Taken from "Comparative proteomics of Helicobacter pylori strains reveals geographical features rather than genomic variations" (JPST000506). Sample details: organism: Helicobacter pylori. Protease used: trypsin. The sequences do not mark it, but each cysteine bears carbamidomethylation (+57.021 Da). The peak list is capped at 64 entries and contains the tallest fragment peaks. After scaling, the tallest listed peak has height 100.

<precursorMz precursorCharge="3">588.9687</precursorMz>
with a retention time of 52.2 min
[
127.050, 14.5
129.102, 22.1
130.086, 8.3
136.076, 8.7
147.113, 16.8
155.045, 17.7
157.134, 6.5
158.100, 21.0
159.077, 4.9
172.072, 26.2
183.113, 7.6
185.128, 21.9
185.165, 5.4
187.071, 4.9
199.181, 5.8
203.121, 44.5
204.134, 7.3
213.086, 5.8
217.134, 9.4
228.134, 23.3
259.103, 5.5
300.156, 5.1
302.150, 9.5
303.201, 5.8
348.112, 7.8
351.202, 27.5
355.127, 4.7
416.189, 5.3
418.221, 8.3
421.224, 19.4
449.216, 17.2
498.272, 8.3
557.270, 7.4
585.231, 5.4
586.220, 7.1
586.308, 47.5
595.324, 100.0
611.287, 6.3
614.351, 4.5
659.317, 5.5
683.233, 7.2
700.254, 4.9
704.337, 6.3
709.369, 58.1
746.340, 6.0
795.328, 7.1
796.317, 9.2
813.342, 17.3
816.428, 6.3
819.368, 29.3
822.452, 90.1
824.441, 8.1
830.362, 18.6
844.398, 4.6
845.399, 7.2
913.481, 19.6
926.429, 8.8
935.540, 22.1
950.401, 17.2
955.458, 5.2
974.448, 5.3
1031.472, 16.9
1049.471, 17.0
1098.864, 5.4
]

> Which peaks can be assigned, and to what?
y1 +K at 147.113 | y3 +GF at 351.202 | y4 +F at 498.272 | y5 +P at 595.324 | y6 +N at 709.369 | y7 +I at 822.452 | y8 +I at 935.540 | b2 +GN at 172.072 | b3 +S at 259.103 | b8 at 830.362 | y1-H2O at 129.102 | y1-NH3 at 130.086 | b2-NH3 at 155.045 | b6-H2O at 585.231 | b7-NH3 at 700.254 | b8-NH3 at 813.342 | b9-NH3 at 926.429 | int. NL at 228.134 | int. PFG at 302.150 | int. NPFG at 416.189 | int. PFGF at 449.216

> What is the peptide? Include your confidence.
GNSSQENLIINPFGFK (prob. 99%)

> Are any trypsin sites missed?
No, none.

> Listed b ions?
b2, b3 and b8.